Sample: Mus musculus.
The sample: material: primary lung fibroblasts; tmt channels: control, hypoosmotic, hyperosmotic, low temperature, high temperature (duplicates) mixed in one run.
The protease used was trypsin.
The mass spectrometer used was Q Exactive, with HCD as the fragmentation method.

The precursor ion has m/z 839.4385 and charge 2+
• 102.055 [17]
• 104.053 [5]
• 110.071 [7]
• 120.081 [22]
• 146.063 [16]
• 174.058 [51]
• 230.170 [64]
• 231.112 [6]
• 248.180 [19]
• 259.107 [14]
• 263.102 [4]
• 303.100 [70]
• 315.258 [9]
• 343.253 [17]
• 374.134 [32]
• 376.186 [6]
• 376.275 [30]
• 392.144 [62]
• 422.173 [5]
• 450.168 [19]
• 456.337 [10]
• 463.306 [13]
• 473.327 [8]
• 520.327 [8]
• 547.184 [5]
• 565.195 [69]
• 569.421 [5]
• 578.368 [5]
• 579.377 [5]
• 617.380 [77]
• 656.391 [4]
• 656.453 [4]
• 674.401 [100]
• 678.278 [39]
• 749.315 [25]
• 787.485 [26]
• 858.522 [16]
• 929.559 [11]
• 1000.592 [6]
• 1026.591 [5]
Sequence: [Acetyl]-MEFDLAAALGPGSK[TMT6plex] (confidence 99%)
Mass error: -1.3 ppm
Intensity explained: 87%
Bonds covered: 13 of 13
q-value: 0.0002
Neutral mass: 1676.862 Da
Order not shown by the fragments: none
Interpreted peaks: 102.055 Imm-E, 104.053 Imm-M, 120.081 Imm-F, 146.063 a1, 174.058 b1, 230.170 cleaved tag, 263.102 internal FD, 303.100 b2, 374.134 internal EFD-H2O, 376.186 internal FDL, 376.275 y1, 392.144 internal EFD, 422.173 a3, 450.168 b3, 463.306 y2, 520.327 y3, 547.184 b4-H2O, 565.195 b4, 617.380 y4, 656.391 y5-H2O, 674.401 y5, 678.278 b5, 749.315 b6, 787.485 y6, 858.522 y7, 929.559 y8, 1000.592 y9